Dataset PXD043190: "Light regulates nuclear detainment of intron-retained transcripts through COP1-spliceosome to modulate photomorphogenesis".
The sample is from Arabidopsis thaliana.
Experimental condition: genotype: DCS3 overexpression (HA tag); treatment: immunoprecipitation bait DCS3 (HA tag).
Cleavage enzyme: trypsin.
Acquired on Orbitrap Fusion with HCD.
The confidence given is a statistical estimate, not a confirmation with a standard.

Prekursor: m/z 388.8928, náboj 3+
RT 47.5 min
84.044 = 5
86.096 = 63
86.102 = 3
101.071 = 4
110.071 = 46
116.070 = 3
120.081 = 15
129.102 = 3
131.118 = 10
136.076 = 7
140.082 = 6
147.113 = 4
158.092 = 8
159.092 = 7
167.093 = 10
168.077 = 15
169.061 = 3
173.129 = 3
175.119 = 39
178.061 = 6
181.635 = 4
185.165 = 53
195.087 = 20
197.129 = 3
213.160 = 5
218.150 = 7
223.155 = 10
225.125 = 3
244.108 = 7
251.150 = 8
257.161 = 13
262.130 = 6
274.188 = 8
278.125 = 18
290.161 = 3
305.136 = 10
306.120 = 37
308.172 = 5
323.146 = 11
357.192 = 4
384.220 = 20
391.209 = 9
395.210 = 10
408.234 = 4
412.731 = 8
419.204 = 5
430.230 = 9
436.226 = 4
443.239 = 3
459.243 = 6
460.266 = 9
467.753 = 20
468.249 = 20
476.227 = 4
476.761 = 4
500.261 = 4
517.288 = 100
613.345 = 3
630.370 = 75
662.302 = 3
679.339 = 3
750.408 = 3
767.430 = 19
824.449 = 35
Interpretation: VIQGHLGWVR
Probability: 80%
Other possibilities: VLQGHLGWVR [15%]
Observed mass: 1163.657 Da
Matched peaks (top candidate): 175.119 (y1), 274.188 (y2), 460.266 (y3), 517.288 (y4), 630.370 (y5), 767.430 (y6), 384.220 (y6(2+)), 824.449 (y7), 412.731 (y7(2+)), 476.761 (y8(2+)), 213.160 (b2), 158.092 (y1-NH3), 257.161 (y2-NH3), 443.239 (y3-NH3), 500.261 (y4-NH3), 613.345 (y5-NH3), 750.408 (y6-NH3), 468.249 (y8-NH3(2+)), 185.165 (a2), 167.093 (internal-GH-CO), 195.087 (internal-GH), 223.155 (internal-HL-CO), 244.108 (internal-GW), 251.150 (internal-HL), 308.172 (internal-GHL), 323.146 (internal-QGH), 357.192 (internal-LGW), 84.044 (imm(Q-NH3)), 86.096 (imm(L/I)), 101.071 (imm(Q)), 110.071 (imm(H)), 159.092 (imm(W))